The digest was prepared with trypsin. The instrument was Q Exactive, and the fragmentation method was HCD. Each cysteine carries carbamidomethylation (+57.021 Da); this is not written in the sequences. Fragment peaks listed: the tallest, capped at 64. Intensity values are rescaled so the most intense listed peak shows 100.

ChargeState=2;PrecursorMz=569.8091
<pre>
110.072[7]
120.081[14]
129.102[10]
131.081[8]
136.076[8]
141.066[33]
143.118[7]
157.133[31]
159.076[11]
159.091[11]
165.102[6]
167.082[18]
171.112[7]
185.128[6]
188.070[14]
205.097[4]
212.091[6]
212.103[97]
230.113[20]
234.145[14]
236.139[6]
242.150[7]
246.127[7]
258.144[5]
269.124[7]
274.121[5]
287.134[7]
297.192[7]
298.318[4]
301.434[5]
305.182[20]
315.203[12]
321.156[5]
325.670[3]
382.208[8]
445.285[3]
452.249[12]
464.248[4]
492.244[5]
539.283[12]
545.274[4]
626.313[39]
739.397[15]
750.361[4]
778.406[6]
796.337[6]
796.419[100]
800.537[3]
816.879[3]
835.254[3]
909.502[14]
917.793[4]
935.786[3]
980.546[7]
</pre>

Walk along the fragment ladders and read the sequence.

Precursor record: m/z 569.8091 | charge 2+ | neutral mass 1137.604 Da.

Take water plus a proton (19.018) as the start and read the y series from the C-terminus:
y2 234.145: +215.127 = possibly K + S
y3 305.182: +71.037 = A
y4 452.249: +147.067 = F
y5 539.283: +87.034 = S
y6 626.313: +87.030 = S
y7 739.397: +113.084 = L/I
y8 796.419: +57.022 = G
y9 909.502: +113.083 = L/I
y10 980.546: +71.044 = A
Gap from the last y ion to MH+: 158.06 = possibly A + S, or G + T

b series (read from the N-terminus; start 1.007, a proton):
b2 159.076: +158.069 = possibly A + S, or G + T
b3 230.113: +71.037 = A

Together the steps give [158.069]ALGLSSFA[215.127], with each open stretch written as its mass. Leu and Ile weigh the same, so both are written L.

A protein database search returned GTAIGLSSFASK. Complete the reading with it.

158.069 = GT (calculated 158.069)
215.127 = SK (calculated 215.127)
Whole peptide: calculated 1137.603 Da, measured 1137.604.

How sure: 99%
Identified fragments: 234.145 y2 | 305.182 y3 | 452.249 y4 | 539.283 y5 | 626.313 y6 | 739.397 y7 | 796.419 y8 | 909.502 y9 | 980.546 y10 | 159.076 b2 | 230.113 b3 | 129.102 y1-H2O | 778.406 y8-H2O | 141.066 b2-H2O | 212.103 b3-H2O | 382.208 b5-H2O | 131.081 a2 | 143.118 int IG-CO | 157.133 int AI-CO | 171.112 int IG | 185.128 int AI | 242.150 int AIG | 258.144 int GLS | 120.081 Imm-F